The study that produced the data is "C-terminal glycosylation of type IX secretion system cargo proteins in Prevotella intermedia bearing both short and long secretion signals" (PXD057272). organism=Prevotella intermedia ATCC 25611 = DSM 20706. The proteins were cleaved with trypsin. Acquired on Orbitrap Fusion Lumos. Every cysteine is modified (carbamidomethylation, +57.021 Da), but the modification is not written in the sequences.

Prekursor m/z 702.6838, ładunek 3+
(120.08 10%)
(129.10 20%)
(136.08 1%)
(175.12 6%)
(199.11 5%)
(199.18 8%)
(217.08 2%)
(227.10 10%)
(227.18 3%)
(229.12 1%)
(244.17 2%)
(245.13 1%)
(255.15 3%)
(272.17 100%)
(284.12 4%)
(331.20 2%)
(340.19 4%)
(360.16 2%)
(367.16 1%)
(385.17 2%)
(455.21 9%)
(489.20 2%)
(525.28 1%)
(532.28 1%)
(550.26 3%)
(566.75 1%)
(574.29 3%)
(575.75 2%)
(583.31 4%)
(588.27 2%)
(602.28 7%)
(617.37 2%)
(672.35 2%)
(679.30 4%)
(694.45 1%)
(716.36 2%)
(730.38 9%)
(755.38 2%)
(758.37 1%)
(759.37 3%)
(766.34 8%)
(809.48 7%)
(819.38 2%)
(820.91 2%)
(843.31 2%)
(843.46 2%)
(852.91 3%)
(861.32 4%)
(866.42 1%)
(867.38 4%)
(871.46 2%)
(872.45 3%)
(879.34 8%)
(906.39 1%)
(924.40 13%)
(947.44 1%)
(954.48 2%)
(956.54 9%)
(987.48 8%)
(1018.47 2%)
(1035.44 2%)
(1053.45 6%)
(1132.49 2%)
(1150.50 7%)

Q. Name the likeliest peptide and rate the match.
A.
#1 IIKPEIDFPEGTSEYDPR	0.99

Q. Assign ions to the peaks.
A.
- 272.17: y2
- 924.40: y8
- 227.10: int(PE)
- 120.08: Imm-F
- 455.21: int(PEID)
- 956.54: b8
- 766.34: y6
- 199.18: a2
- 809.48: b7
- 602.28: int(PEIDF)
- 1150.50: y10
- 1053.45: y9
- 175.12: y1
- 199.11: int(PE-CO)
- 340.19: int(PEI)
- 679.30: y5
- 867.38: y7
- 284.12: int(PEG)
- 583.31: b10-NH3++
- 255.15: y2-NH3
- 550.26: y4
- 227.18: b2
- 360.16: int(DFP)
- 575.75: y10++
- 1035.44: y9-H2O
- 1132.49: y10-H2O
- 489.20: int(DFPE)
- 217.08: int(SE)
- 385.17: int(PEGT)
- 136.08: Imm-Y
- 906.39: y8-H2O
- 694.45: b6
- 229.12: int(ID)
- 566.75: y10-H2O++
- 245.13: int(FP)

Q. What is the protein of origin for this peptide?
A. DUF1015 domain-containing protein (CTM62_02790, A0A2D3L5B7), residues 47 to 64; it is shared, with other genes numbering 8.